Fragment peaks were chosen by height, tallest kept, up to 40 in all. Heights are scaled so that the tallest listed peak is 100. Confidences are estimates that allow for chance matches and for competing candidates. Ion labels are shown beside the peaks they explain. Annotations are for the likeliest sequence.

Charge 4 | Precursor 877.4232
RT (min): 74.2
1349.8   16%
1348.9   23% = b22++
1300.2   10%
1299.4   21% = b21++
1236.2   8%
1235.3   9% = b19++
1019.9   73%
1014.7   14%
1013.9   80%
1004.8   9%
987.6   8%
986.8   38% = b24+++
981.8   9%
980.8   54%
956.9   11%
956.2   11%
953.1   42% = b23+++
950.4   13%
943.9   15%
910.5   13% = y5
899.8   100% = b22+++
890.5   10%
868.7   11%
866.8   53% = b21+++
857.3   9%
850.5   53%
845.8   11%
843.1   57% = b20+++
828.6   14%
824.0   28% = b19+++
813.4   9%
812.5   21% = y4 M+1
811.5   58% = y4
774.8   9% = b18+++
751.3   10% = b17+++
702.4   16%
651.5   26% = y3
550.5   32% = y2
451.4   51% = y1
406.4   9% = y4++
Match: [+304.2071]-HQGPC[+57.0215]DQTPSPC[+57.0215]HGVQC[+57.0215]AFGAVC[+57.0215]TVK[+304.2071]
Reliability: 0.90
Modified residues: a TMTpro tag on the N-terminus, carbamidomethylation on C5, carbamidomethylation on C12, carbamidomethylation on C17, carbamidomethylation on C23 and a TMTpro tag on K26 | Elemental formula: C135[13C]14H234N40[15N]4O45S4 | Mass error: +0.8 ppm | Matched intensity: 56% | Backbone bonds with an ion: 9 of 25 | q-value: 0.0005 | Protein match: Agrin (Agrn, P25304) | Protein positions: 352-377 | Taxon: Rattus norvegicus | Precursor neutral mass: 3505.664 Da

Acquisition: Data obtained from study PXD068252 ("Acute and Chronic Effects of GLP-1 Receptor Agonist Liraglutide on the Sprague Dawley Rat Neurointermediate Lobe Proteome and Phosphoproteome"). Biological source: Rattus norvegicus. Sample details: material: neurointermediate lobe of pituitary; strain: Sprague Dawley; fraction: 12. The sample was digested using trypsin. Instrument and fragmentation method: Orbitrap Fusion Lumos, CID. Low-resolution MS/MS; allow 0.5 m/z on fragment masses.